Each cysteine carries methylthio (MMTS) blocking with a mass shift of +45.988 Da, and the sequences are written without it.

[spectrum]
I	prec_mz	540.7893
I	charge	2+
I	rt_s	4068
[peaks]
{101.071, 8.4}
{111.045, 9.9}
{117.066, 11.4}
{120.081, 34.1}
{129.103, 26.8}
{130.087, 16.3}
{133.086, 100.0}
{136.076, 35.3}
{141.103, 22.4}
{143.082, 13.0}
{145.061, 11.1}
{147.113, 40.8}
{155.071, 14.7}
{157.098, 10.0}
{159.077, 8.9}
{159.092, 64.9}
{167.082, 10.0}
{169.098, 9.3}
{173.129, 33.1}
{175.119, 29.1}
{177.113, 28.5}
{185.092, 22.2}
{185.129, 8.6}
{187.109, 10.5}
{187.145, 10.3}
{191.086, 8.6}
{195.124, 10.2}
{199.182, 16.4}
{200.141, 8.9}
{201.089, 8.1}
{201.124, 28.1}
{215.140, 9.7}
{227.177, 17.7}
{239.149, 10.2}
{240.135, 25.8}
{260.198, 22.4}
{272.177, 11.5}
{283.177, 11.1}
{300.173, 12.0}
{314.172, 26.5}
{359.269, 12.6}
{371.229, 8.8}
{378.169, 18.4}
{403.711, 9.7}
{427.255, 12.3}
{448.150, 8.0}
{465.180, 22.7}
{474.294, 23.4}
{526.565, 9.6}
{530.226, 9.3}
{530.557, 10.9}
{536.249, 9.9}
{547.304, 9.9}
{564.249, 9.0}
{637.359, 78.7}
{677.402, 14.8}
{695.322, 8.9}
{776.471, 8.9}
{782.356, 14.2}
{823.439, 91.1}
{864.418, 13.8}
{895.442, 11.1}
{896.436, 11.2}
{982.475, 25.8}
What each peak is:
147.113  y1 +K
260.198  y2 +L
359.269  y3 +V
474.294  y4 +D
637.359  y5 +Y
823.439  y6 +W
145.061  b2 +GS
129.103  y1-H2O
130.087  y1-NH3
403.711  y6-NH3^2
240.135  b3-H2O
117.066  a2
378.169  internal-YDV
465.180  internal-WYD
564.249  internal-WYDV
136.076  imm Y
159.092  imm W
Suggested sequence: GSLWYDVLK
Estimated probability: 0.99
Alternative assignments: -
Elemental formula: C52H77N11O14 | Matched intensity: 41% | Bond coverage: 7 of 8 | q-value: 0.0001 | From protein: Uncharacterized protein YGR266W (YGR266W, P53326) | Location: 171-179 | Precursor neutral mass: 1079.564 Da | Residues the ladder does not order: G1-S2

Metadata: The sample analysed here came from Saccharomyces cerevisiae. Conditions of this sample: material: mitochondria; method: Orbitrap Exploris 480, DDA positive mode. Digestion of the proteins employed trypsin.